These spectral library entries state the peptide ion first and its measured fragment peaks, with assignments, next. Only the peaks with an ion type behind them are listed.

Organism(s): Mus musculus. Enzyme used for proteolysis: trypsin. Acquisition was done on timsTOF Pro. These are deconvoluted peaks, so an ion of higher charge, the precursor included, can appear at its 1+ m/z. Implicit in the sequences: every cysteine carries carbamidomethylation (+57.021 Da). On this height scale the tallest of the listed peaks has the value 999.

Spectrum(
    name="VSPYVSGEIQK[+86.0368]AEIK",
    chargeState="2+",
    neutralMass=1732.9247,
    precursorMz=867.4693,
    MZ=[1547.829,1733.929,1634.863,1188.647,546.291,1101.617,802.465,447.223,633.321,674.404,460.276,1287.715,932.467,1044.588,261.121,1060.511,819.394,419.226,615.314,360.189,528.280,915.543,673.340],
    y=[999,802,178,169,159,104,103,95,70,48,45,36,35,28,22,21,21,21,20,20,18,14,11],
    ion=["y13","precursor","y14","y10","b5","y9","y6","b4","b6","y5","y4","y11","b9","y8","int PY","b10","b8","a4","b6-H2O","int PYV","b5-H2O","y7","b12(2+)"]
)
Probability: 0.90

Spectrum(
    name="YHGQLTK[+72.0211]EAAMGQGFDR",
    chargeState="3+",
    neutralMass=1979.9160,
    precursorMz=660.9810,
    MZ=[1171.573,679.314,1302.612,810.356,515.255,1100.535,622.297,1029.491,577.280,494.234,476.716,1081.480,744.357,541.768,1284.599,700.346,952.423,486.201,437.218,541.245,506.745,1153.549,881.378,846.407,682.324,812.381,672.348,599.299],
    y=[999,669,551,527,345,331,233,174,172,160,131,122,113,111,111,95,85,84,75,70,60,55,55,52,39,37,34,21],
    ion=["b10","y6","b11","y7","b8(2+)","b9","y5","b8","b10-H2O(2+)","y4","y9(2+)","y10","b13(2+)","b9-H2O(2+)","b11-H2O","b6","y9","b4","y3","y10(2+)","b8-NH3(2+)","b10-H2O","y8","b15(2+)","b6-H2O","y14(2+)","a6","b5"]
)
Probability: 0.90

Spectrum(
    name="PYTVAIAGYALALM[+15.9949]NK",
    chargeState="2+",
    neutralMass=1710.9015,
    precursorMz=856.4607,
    MZ=[1711.912,996.516,1067.559,645.359,532.277,716.401,1180.643,592.311,939.496,461.237,1007.523,1251.682,443.230,698.391,705.399,824.461,362.168,521.273,408.191,932.525,755.408,847.461,627.352,1120.606],
    y=[999,124,105,87,71,58,45,38,34,30,30,27,26,23,20,19,18,16,15,14,14,12,11,10],
    ion=["precursor","y9","y10","b6","b5","b7","y11","y5","y8","b4","b10","y12","b4-H2O","b7-H2O","y6","precursor-CH4SO(2+)","b3","y4","y3","y9-CH4SO","b8-H2O","precursor-H2O(2+)","b6-H2O","b11"]
)
Probability: 0.99